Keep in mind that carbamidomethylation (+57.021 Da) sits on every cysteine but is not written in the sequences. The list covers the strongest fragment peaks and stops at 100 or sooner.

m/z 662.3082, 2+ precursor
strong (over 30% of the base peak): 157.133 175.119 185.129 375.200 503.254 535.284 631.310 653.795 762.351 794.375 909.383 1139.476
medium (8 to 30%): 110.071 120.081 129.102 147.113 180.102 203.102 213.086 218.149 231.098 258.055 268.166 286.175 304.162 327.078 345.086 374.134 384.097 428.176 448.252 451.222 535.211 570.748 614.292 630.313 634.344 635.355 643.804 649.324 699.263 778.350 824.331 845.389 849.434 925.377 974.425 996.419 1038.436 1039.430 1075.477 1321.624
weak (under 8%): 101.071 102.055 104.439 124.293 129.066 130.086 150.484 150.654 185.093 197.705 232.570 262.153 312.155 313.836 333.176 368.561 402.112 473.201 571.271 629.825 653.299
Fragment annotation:
m/z 175.12: y1
m/z 304.16: y2
m/z 375.20: y3
m/z 503.25: y4
m/z 631.31: y5
m/z 762.35: y6
m/z 909.38: y7
m/z 1038.44: y8
m/z 1139.48: y9
m/z 185.13: b2
m/z 286.18: b3
m/z 614.29: y5-NH3
m/z 845.39: y7-CH4SO
m/z 974.43: y8-CH4SO
m/z 1075.48: y9-CH4SO
m/z 268.17: b3-H2O
m/z 157.13: a2
m/z 653.30: precursor-H2O²⁺
m/z 653.80: precursor-NH3²⁺
m/z 203.10: internal-TE-CO
m/z 213.09: internal-TE-H2O
m/z 231.10: internal-TE
m/z 101.07: imm Q
m/z 102.06: imm E
Ranking:
  ALTEM[Oxidation]MQQAER (0.70)
  ALTEMM[Oxidation]QQAER (0.25)
Measured neutral mass: 1322.602 Da

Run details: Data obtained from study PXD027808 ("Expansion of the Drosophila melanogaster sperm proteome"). Source organism: Drosophila melanogaster. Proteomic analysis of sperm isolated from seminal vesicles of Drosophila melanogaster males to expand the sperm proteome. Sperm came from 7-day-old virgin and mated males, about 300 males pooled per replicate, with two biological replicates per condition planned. Recorded for this sample: strain: w1118; material: sperm from seminal vesicles; time: 7 days old; medium: cornmeal medium. The protease used was trypsin. Data acquired on Q Exactive.